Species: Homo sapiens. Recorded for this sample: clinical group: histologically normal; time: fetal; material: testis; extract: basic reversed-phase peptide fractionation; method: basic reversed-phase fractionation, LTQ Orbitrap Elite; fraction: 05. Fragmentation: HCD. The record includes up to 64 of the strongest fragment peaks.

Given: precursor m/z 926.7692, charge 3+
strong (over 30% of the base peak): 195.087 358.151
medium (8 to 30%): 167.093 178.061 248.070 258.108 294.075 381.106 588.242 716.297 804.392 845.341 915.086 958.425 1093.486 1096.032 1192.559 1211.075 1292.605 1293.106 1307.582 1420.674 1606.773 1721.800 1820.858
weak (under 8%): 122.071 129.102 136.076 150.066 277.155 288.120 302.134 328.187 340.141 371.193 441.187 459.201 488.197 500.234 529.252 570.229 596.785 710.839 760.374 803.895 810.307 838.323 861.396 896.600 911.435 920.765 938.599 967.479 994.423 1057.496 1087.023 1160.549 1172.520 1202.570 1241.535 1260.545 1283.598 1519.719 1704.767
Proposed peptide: GHYTEGAELVDSVLDVVRKEAESC(+57.02)D
Certainty: almost certain
Precursor mass error: +1.6 ppm
Bond coverage: 18 of 24
Residues the ladder does not order: G1-H2, G6-A7, K19-E22, C24-D25
Ions assigned: [(294.075, "y(2)"), (381.106, "y(3)"), (838.323, "y(7)"), (994.423, "y(8)"), (1093.486, "y(9)"), (1192.559, "y(10)"), (596.785, "y(10)^2"), (1307.582, "y(11)"), (1420.674, "y(12)"), (710.839, "y(12)^2"), (760.374, "y(13)^2"), (1606.773, "y(14)"), (803.895, "y(14)^2"), (1721.800, "y(15)"), (861.396, "y(15)^2"), (1820.858, "y(16)"), (967.479, "y(17)^2"), (1096.032, "y(20)^2"), (1160.549, "y(21)^2"), (1211.075, "y(22)^2"), (1292.605, "y(23)^2"), (195.087, "b(2)"), (358.151, "b(3)"), (459.201, "b(4)"), (588.242, "b(5)"), (716.297, "b(7)"), (845.341, "b(8)"), (958.425, "b(9)"), (1057.496, "b(10)"), (529.252, "b(10)^2"), (1172.520, "b(11)"), (1704.767, "y(15)-17"), (1087.023, "y(20)-18^2"), (1202.570, "y(22)-17^2"), (1283.598, "y(23)-18^2"), (340.141, "b(3)-18"), (441.187, "b(4)-18"), (570.229, "b(5)-18"), (1241.535, "b(12)-18"), (167.093, "a(2)"), (920.765, "precursor-18^3"), (248.070, "internal SC(+57.02)"), (258.108, "internal EGA"), (288.120, "internal TEG"), (302.134, "internal VDS"), (328.187, "internal LVD"), (371.193, "internal GAEL"), (136.076, "imm Y"), (804.392, "y(14)^2 iso1"), (1293.106, "y(23)^2 iso1")]